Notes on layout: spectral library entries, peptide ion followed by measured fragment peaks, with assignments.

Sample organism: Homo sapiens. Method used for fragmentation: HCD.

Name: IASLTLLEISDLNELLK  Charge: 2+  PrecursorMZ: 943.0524
147.113 14 y(1)
173.130 7
185.130 18 b(2)
215.140 15 int(LT)
254.151 34 b(3)-18
260.198 12 y(2)
272.162 26 b(3)
284.161 16 int(SLT-18)
302.173 9 int(SLT)
310.215 10 int(LTL-18)
328.226 9 int(LTL)
355.162 12
355.200 29
356.218 7 int(LLE)
357.179 8 int(LNE)
367.235 12 b(4)-18
373.212 10 int(ASLT)
379.235 14
397.246 25
415.257 10 int(SLTL)
423.264 8
440.289 7
450.274 26
468.290 41
486.297 23 b(5)
496.994 9
502.325 9 y(4)
509.997 16
510.333 24
536.350 10
554.366 8
563.358 20
571.383 8 a(6)
581.367 35 b(6)-18
599.381 26 b(6)
614.354 32
616.371 14 y(5)
639.375 8
672.324 11
694.454 12 b(7)-18
710.412 10
728.421 11
729.453 27 y(6)
754.417 8
785.411 8
823.498 11 b(8)-18
841.507 12 b(8)
844.482 30 y(7)
882.470 7
914.462 11
925.507 24
931.513 90 y(8)
953.506 7
1044.599 71 y(9)
1155.633 9 y(10)-18
1156.641 12 b(11)
1173.641 100 y(10)
1238.524 21
1286.726 71 y(11)
1399.817 29 y(12)
1400.803 27
1401.836 7
1500.854 21 y(13)
1501.863 25 y(13) isotope
Match confidence: 99%

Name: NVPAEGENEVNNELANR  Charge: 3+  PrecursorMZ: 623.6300
118.484 2
121.720 2
124.268 2
125.671 2
127.087 5
129.103 4
131.264 2
133.086 8
134.208 2
141.103 22 int(PA-28)
144.937 2
145.086 5 y(2)^2
169.097 25 int(PA)
175.119 8 y(1)
186.124 100 a(2)
187.143 3
214.119 29 b(2)
214.959 3
221.085 3
225.043 5
229.094 3 int(NN)
239.095 20
244.094 5 int(EN)
272.969 3
284.006 3
289.163 8 y(2)
294.953 18
295.012 4
295.104 16
295.777 3
298.141 14 int(PAE)
299.062 4
310.022 3
343.164 3 int(NEV)
358.135 3 int(NNE)
360.199 32 y(3)
369.123 8
443.742 13
444.241 16
473.282 38 y(4)
484.206 7 int(PAEGE)
584.320 5 y(5)-18
598.248 6 int(PAEGEN)
602.328 21 y(5)
607.359 16
716.369 24 y(6)
727.290 35
797.284 4
813.392 8 y(7)-17
814.381 7
819.876 23 y(15)-17^2
826.358 6
828.381 31 y(15)^2
828.887 40 y(15)^2 isotope
830.409 57 y(7)
912.444 6 y(8)-17
929.483 19 y(8)
940.400 5 b(9)
1172.560 6 y(10)
1358.658 6
1384.124 5
Match confidence: 99%

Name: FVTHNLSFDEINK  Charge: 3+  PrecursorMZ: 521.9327
110.072 6 H immonium
120.082 100 F immonium
129.103 12 y(1)-18
130.087 5 y(1)-17
147.114 7 y(1)
153.092 5
167.093 2
195.088 6
207.114 7 int(SF-28)
211.120 4 int(TH-28)
219.150 45 a(2)
222.088 3
226.120 8
228.135 4 int(NL)
235.107 5 int(SF)
239.115 24 int(TH)
244.131 6 y(2)-17
245.078 8 int(DE)
247.145 9 b(2)
252.110 5 int(HN)
261.157 29 y(2)
263.104 6 int(FD)
300.151 8 b(5)^2
334.183 4
342.697 21
353.158 12 int(THN)
358.161 4 int(DEI)
374.241 12 y(3)
386.212 2
391.206 2 b(7)-18^2
392.146 7 int(FDE)
434.217 2
438.247 4
452.226 5 int(VTHN)
466.241 7 int(THNL)
479.179 4 int(SFDE)
485.268 8 y(4)-18
503.285 15 y(4)
535.261 6
553.274 5
565.310 4
571.305 3 a(5)
599.296 16 b(5)
608.806 11 y(10)^2
618.312 29 y(5)
650.323 3 y(11)-18^2
652.341 3
659.328 14 y(11)^2
700.348 4
708.865 5 y(12)^2
712.382 7 b(6)
765.383 28 y(6)
781.404 9 b(7)-18
799.409 8 b(7)
815.373 3
816.364 2
834.397 3 y(7)-18
852.413 24 y(7)
873.370 6
944.412 3
965.500 5 y(8)
1061.526 2
1062.510 3 y(9)-17
1079.537 17 y(9)
Match confidence: 99%

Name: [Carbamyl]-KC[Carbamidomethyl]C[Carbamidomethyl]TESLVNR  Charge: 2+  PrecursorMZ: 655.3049
110.072 3
116.017 4
120.081 4
127.087 49
129.103 8
133.043 21 C(cam) immonium
144.113 8 a(1)
147.113 3
155.082 9
156.077 2
158.093 2 y(1)-17
159.113 2
171.077 3
172.108 42 b(1)
175.119 22 y(1)
178.065 8
186.124 2
189.135 13
198.124 11
207.077 2
216.098 4
224.104 2
230.150 3
234.091 2
241.130 2
244.166 3
272.136 7 y(2)-17
287.118 16
289.163 18 y(2)
293.125 3
298.086 12
315.113 26 b(2)-17
321.069 7 int(C[Carbamidomethyl]C[Carbamidomethyl])
322.188 10
332.139 7 b(2)
339.167 3
343.234 5
373.118 3
377.219 4
384.134 13
388.231 15 y(3)
410.203 3
414.235 10 int(SLVN)
475.143 6 b(3)-17
480.731 2 y(8)-18^2
501.315 12 y(4)
503.238 9
521.249 4
569.753 6 y(9)^2
588.348 41 y(5)
593.333 3
633.802 5
699.380 4 y(6)-18
717.391 37 y(6)
722.432 4
723.437 5
800.429 4 y(7)-18
818.439 59 y(7)
869.451 7
887.463 2
960.459 5 y(8)-18
961.449 7 y(8)-17
978.470 100 y(8)
1138.500 28 y(9)
Match confidence: 99%